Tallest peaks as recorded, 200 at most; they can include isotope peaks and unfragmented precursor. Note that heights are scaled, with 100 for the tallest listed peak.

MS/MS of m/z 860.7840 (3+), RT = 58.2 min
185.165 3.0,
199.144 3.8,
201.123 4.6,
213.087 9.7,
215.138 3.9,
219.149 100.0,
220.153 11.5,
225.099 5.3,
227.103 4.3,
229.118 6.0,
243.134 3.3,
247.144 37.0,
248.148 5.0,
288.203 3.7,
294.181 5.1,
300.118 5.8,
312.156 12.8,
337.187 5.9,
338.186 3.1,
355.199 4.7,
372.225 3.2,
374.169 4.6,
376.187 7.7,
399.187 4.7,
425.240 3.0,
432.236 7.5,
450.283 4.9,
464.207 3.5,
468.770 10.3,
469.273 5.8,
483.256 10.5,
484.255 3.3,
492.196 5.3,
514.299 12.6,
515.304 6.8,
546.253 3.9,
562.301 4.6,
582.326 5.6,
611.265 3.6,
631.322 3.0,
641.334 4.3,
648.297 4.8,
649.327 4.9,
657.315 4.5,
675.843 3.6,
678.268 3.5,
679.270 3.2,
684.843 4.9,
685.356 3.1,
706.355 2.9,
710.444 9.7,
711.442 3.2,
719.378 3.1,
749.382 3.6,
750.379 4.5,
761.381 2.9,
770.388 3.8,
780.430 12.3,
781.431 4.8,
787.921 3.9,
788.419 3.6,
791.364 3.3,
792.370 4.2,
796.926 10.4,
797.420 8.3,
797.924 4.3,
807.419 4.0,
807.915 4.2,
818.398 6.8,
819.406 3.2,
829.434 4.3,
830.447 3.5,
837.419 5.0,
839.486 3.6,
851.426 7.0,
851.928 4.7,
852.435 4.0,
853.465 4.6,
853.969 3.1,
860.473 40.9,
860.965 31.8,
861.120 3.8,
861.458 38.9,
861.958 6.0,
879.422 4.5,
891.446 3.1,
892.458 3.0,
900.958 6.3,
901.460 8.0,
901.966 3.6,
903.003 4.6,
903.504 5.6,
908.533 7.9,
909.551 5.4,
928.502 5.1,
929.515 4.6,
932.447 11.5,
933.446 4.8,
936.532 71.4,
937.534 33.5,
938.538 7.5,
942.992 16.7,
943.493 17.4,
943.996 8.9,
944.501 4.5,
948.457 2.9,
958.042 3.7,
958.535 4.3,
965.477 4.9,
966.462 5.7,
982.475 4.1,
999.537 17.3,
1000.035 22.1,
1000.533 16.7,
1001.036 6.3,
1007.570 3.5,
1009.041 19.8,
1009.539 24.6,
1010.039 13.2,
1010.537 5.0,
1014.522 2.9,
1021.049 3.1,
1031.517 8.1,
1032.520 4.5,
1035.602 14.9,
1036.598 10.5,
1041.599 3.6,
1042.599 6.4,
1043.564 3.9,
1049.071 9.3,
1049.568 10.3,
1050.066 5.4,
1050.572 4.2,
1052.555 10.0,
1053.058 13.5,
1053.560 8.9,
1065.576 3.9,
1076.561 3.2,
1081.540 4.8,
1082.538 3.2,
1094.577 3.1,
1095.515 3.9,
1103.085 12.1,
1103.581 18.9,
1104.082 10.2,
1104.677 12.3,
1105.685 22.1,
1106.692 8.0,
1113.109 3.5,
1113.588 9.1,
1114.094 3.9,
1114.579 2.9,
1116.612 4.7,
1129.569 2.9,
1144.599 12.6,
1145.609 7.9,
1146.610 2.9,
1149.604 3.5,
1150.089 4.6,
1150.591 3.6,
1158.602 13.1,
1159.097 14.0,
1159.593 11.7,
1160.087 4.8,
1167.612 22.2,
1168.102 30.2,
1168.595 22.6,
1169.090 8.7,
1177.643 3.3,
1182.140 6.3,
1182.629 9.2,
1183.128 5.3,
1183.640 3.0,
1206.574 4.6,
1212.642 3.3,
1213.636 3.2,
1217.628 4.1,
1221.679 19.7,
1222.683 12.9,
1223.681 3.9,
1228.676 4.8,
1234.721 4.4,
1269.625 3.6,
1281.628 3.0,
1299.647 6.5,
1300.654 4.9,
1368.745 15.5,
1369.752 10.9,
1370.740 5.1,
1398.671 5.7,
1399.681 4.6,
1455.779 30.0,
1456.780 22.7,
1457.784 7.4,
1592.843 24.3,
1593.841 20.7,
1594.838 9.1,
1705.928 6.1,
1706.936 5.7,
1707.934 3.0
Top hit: FVETSPDVIHSFWVPEFLFKR - 0.99
PTMs: none | Chemical formula: C126H178N28O31 | Error: +3.4 ppm | Explained intensity: 48% | Source protein: Cytochrome c oxidase subunit 2 (cyoA, Q0RFI0) | Stretches of unproven order: F1-V2, P6-D7, F17-L18, F19-R21
Fragment ions:
219.149 a2
936.532 y7
247.144 b2
937.534 y7 isotope
1455.779 y11
1009.539 y16^2 isotope
1592.843 y12
1456.780 y11 isotope
1167.612 y19^2
1593.841 y12 isotope
1009.041 y16^2
1221.679 y9
1103.581 y18^2 isotope
1368.745 y10
1035.602 y8
1159.097 y19-18^2 isotope
1053.058 y17^2 isotope
1010.039 y16^2 2nd isotope
1158.602 y19-18^2
1222.683 y9 isotope
312.156 int. PDV
1103.085 y18^2
1159.593 y19-18^2 2nd isotope
220.153 a2 isotope
1369.752 y10 isotope
1036.598 y8 isotope
796.926 y12^2
468.770 y7^2
1104.082 y18^2 2nd isotope
1052.555 y17^2
710.444 y5
213.087 int. PD
1594.838 y12 2nd isotope
1053.560 y17^2 2nd isotope
376.187 b3
938.538 y7 2nd isotope
1457.784 y11 2nd isotope
1705.928 y13
229.118 int. VE
300.118 int. SPD
469.273 y7^2 isotope
1706.936 y13 isotope
903.504 y14^2 isotope
225.099 int. HS
1010.537 y16^2 3rd isotope
248.148 b2 isotope
450.283 y3
1160.087 y19-18^2 3rd isotope
399.187 int. SPDV
201.123 int. VE-28
903.003 y14^2
562.301 int. PDVIH
853.465 y13^2
227.103 int. PE
1223.681 y9 2nd isotope
787.921 y12-18^2
546.253 b5-18
788.419 y12-18^2 isotope
839.486 y6
711.442 y5 isotope
853.969 y13^2 isotope
1094.577 y18-17^2
338.186 int. IHS
425.240 int. PDVI
1707.934 y13 2nd isotope

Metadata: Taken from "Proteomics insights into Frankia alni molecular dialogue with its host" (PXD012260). Organism of origin: Frankia alni ACN14a. The sample: strain: ACN14a. The sample was digested using trypsin. Spectra were acquired on Q Exactive.